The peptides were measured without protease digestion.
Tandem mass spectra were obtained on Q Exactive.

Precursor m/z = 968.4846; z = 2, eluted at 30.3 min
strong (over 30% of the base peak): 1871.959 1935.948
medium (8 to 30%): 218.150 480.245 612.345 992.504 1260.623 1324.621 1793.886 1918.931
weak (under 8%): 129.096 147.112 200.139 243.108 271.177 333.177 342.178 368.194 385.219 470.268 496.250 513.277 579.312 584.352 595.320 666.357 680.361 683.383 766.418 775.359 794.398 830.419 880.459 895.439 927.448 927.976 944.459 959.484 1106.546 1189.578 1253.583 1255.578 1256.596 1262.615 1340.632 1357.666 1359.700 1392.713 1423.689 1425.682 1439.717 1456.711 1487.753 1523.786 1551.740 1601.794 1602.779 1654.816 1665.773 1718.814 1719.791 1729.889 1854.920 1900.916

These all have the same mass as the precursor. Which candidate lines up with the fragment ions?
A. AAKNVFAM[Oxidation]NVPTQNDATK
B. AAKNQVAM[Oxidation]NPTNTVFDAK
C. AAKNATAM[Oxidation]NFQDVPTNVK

Pick B, AAKNQVAM[Oxidation]NPTNTVFDAK. b and y ions matched to peaks: 8 for A, 25 for B and 7 for C.

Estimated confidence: 0.99
Peak annotations: 1935.948 = prec; 992.504 = y_9; 1324.621 = y_12; 480.245 = y_4; 1260.623 = y_12-CH4SO; 1793.886 = y_16; 612.345 = b_6; 218.150 = y_2; 944.459 = b_9; 1423.689 = y_13; 1106.546 = y_10; 333.177 = y_3; 513.277 = b_5; 385.219 = b_4; 1189.578 = y_11-CH4SO; 1718.814 = b_16; 1729.889 = y_16-CH4SO; 683.383 = b_7; 680.361 = y_6; 1253.583 = y_11; 1665.773 = y_15; 595.320 = b_6-NH3; 579.312 = y_5; 830.419 = b_8; 794.398 = y_7; 342.178 = int NQV; 496.250 = b_5-NH3; 1654.816 = b_16-CH4SO; 880.459 = b_9-CH4SO; 1340.632 = b_13-NH3; 1487.753 = y_14-CH4SO; 1456.711 = b_14; 766.418 = b_8-CH4SO; 243.108 = int NQ; 959.484 = prec-H2O^2; 1256.596 = b_12; 1392.713 = b_14-CH4SO; 271.177 = b_3; 1551.740 = y_14; 584.352 = a_6; 200.139 = y_2-H2O; 147.112 = y_1; 666.357 = b_7-NH3; 368.194 = b_4-NH3; 1601.794 = y_15-CH4SO; 470.268 = int KNQV